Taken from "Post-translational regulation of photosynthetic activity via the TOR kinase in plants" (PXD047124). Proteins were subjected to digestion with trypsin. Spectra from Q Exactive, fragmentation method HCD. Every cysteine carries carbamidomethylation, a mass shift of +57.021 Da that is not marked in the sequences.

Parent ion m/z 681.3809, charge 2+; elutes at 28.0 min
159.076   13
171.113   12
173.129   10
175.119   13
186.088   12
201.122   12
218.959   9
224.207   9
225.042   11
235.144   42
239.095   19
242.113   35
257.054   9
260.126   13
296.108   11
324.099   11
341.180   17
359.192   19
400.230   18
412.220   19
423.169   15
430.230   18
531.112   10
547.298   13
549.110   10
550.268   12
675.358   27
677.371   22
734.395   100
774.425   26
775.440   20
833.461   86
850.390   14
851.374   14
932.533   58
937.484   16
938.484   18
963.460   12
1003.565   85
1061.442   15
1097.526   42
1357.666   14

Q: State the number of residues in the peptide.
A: 14 amino acid residues.

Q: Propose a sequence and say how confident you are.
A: SATVAVVGNGFIAR
How sure: firm

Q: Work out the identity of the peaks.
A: 159.076 b2, 171.113 VA internal, 173.129 TV-CO internal, 175.119 y1, 201.122 TV internal, 242.113 b3-H2O, 260.126 b3, 341.180 b4-H2O, 359.192 b4, 412.220 b5-H2O, 430.230 b5, 677.371 y6, 734.395 y7, 833.461 y8, 932.533 y9, 1003.565 y10

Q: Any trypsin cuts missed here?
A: Zero missed sites.

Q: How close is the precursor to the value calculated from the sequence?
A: The m/z calculates to 681.3804, so the error is +0.7 ppm.

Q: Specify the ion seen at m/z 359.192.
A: That's b4 at m/z 359.192, in other words the first 4 residues (SATV), charge 1+.